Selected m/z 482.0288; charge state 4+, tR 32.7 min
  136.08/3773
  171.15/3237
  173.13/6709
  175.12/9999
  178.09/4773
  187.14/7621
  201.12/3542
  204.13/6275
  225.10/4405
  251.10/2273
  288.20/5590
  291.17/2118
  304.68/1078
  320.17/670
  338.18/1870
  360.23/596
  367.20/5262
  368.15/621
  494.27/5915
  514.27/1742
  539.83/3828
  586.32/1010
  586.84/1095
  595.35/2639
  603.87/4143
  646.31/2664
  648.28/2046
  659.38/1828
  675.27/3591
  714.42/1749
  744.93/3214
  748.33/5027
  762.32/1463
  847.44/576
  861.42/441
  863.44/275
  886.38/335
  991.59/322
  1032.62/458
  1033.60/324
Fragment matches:
- y1, 175.12
- b2, 225.10
- b3-H2O, 320.17
- b3, 338.18
- b5, 494.27
- y10++, 539.83
- y11-NH3++, 595.35
- y11++, 603.87
- y12-NH3++, 659.38
- y14++, 744.93
- b8, 847.44
Call: HSLVGPQQIGGRPAPVRR [probable, 90%]
Modifications: none; Formula: C83H141N31O22; Mass error: -0.3 ppm; Explained intensity: 34%; Bond coverage: 7 of 17; Protein: SH3KBP1-binding protein 1 (Shkbp1, Q6P7W2); Species: Mus musculus

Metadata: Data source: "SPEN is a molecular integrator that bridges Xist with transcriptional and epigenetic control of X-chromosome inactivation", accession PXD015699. Sample: Mus musculus. Nuclear extracts from 50 million cells, sonication and Benzonase digestion, overnight GFP-trap magnetic agarose immunoprecipitation, five washes. Conditions of this sample: material: nuclear extract; extract: GFP-trap immunoprecipitate. Enzymatic digestion was performed using trypsin. Mass spectrometer Q Exactive HF-X, fragmentation HCD.